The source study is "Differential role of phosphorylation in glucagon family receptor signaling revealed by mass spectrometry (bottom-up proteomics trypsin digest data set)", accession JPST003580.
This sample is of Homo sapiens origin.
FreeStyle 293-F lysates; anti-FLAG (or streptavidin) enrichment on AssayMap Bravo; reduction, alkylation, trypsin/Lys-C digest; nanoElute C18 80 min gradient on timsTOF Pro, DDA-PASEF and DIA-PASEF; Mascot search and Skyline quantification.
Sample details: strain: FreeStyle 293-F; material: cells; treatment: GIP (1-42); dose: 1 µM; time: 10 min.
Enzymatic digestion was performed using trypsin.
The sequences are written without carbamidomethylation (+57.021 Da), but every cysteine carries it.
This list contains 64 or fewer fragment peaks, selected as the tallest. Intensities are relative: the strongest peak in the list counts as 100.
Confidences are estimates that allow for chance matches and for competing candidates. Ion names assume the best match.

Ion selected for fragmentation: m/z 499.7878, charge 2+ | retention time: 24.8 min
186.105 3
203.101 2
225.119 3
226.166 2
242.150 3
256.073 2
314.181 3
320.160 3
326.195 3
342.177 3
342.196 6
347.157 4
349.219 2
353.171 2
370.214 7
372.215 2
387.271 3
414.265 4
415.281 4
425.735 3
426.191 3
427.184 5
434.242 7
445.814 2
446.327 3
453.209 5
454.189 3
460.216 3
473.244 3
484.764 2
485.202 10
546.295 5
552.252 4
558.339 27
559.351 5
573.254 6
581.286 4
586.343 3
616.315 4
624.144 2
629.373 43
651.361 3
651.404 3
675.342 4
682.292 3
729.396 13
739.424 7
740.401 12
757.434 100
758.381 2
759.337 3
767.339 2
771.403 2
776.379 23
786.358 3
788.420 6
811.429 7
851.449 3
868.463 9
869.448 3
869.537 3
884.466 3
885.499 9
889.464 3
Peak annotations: 387.271: y3 +VLR; 558.339: y5 +GN; 629.373: y6 +A; 757.434: y7 +Q; 885.499: y8 +Q; 242.150: b2 +LQ; 370.214: b3 +Q; 740.401: y7-NH3; 868.463: y8-NH3; 225.119: b2-NH3; 342.177: internal-AGNV
Best candidate: LQQAGNVLR
ID confidence: 99%
Modified residues: none | Formula: C42H75N15O13 | Calculated monoisotopic mass: 997.5669 Da | Mass error: -5.8 ppm | Cleavages seen: 5 of 8 | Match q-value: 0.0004 | Stretches of unproven order: G5-N6, V7-R9